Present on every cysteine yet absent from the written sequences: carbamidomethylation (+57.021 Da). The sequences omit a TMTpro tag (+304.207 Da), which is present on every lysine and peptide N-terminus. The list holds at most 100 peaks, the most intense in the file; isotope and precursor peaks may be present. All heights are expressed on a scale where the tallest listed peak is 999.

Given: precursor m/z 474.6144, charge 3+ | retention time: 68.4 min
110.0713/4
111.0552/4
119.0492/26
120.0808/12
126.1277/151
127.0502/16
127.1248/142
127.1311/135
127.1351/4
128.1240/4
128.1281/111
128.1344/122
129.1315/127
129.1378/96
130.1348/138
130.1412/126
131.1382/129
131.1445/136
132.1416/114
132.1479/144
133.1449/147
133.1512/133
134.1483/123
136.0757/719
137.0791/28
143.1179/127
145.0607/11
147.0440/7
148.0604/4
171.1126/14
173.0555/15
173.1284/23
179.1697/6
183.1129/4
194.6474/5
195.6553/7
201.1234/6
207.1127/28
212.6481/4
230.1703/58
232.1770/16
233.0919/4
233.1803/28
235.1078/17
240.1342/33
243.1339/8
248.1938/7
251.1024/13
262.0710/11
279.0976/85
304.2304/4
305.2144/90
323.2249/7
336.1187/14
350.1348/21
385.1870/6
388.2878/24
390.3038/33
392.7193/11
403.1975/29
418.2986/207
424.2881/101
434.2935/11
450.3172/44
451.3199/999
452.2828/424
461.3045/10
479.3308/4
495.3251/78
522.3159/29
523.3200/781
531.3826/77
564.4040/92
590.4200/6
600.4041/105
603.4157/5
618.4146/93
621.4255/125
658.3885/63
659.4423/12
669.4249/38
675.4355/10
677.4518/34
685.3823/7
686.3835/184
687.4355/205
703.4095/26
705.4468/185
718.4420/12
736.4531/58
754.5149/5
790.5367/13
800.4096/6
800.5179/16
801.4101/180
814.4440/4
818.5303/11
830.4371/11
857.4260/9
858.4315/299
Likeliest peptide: FAYDGLK
Confidence: firm
Calculated monoisotopic mass: 1420.8211 Da | Precursor mass error: +0.2 ppm | Intensity explained: 81% | Source protein: NADH-ubiquinone oxidoreductase 75 kDa subunit, mitochondrial (Ndufs1, Q66HF1) | Protein positions: 292-298 | Observed mass: 1420.821 Da | Residues the ladder does not order: none
Peak assignments:
ion	m/z
y1	451.3199
y2	564.4040
y3	621.4255
y4	736.4531
b1	452.2828
b2	523.3200
b3	686.3835
b4	801.4101
b5	858.4315
y1-NH3	434.2935
y3-H2O	603.4157
y4-H2O	718.4420
a1	424.2881
a2	495.3251
a3	658.3885
a5	830.4371
int(GL-CO)	143.1179
int(DG-CO)	145.0607
int(GL)	171.1126
int(DG)	173.0555
int(AY-CO)	207.1127
int(AY)	235.1078
int(YD-CO)	251.1024
int(YD)	279.0976
int(YDG)	336.1187
int(AYD)	350.1348
imm F	120.0808
imm Y	136.0757
cleaved tag	305.2144
reporter	126.1277
reporter	127.1248
reporter	127.1311
reporter	127.1351
reporter	128.1240
reporter	128.1281
reporter	128.1344
reporter	129.1315
reporter	129.1378
reporter	130.1348
reporter	130.1412
reporter	131.1382
reporter	131.1445
reporter	132.1416
reporter	132.1479
reporter	133.1449
reporter	133.1512
reporter	134.1483
imm Y iso1	137.0791

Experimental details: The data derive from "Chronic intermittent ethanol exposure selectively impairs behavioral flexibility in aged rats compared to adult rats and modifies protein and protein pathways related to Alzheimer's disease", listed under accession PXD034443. Sampled organism(s): Rattus norvegicus. Recorded for this sample: material: hippocampus; time: young adult (8 weeks old at start); tmt mix: ethanol gavage and water gavage rats; fraction: 11. Peptides were generated by digestion with trypsin. The data come from Q Exactive HF.